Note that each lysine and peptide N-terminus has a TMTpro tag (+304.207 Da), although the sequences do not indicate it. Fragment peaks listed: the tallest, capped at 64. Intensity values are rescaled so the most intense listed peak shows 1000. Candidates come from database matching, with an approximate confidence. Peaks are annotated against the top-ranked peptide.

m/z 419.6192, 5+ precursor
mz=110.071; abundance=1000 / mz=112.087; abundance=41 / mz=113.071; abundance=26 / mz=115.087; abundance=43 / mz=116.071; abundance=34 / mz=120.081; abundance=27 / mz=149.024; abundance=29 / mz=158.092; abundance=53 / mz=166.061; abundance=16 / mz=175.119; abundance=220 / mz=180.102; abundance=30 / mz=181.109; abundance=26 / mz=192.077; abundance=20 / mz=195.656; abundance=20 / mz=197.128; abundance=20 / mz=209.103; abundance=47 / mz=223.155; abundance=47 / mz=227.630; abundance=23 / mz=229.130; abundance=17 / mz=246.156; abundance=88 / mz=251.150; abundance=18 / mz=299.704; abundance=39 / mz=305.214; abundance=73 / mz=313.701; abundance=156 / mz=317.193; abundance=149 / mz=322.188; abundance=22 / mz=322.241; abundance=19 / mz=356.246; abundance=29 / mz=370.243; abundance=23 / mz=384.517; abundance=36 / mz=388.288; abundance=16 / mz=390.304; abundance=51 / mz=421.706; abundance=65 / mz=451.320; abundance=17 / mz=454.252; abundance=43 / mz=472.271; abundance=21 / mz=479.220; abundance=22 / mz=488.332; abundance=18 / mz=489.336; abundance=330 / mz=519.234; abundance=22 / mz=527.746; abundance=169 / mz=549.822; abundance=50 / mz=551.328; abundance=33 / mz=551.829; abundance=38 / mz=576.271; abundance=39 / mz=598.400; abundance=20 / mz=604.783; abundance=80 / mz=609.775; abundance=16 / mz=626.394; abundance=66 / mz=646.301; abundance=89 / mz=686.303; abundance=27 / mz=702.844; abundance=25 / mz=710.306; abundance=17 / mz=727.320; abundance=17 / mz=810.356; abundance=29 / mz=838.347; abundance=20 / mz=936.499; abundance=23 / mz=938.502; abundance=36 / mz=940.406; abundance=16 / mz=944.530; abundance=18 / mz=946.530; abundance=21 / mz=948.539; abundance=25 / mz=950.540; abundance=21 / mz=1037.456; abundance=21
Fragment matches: y1 175.119; y2 246.156; y3 317.193; y4 454.252; y4(2+) 227.630; y6 686.303; y7(2+) 421.706; y8(2+) 479.220; y9(2+) 527.746; y10(2+) 576.271; y10(3+) 384.517; y11(2+) 604.783; b2 489.336; b3 626.394; b3(2+) 313.701; b4(2+) 370.243; b6(2+) 472.271; y1-17 158.092; y2-17 229.130; y8-17 940.406; y9-17 1037.456; y9-17(2+) 519.234; a1 390.304; a3 598.400; internal-AH-28 181.109; internal-AH 209.103; internal-HI-28 223.155; internal-HI 251.150; internal-AHI 322.188; imm(H) 110.071; imm(R-17) 112.087; tag ion 305.214
Best match: IAHIM(ox)GPPDRCEHAAR (99%)
Modified residues: oxidation on M5
Calculated mass: 2093.0583 Da
Error: +0.6 ppm
Intensity explained: 78%
Source protein: Far upstream element-binding protein 2 (KHSRP, Q92945)
Protein's organism: Homo sapiens
Residues whose order the peaks leave open: I1-A2, C11-E12

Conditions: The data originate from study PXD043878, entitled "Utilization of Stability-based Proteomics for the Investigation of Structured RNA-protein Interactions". The sample comes from Homo sapiens. Sample conditions: strain: LNCaP; material: nuclear lysate. Peptides were produced with trypsin as the protease. These are HCD spectra acquired on Orbitrap Exploris 480.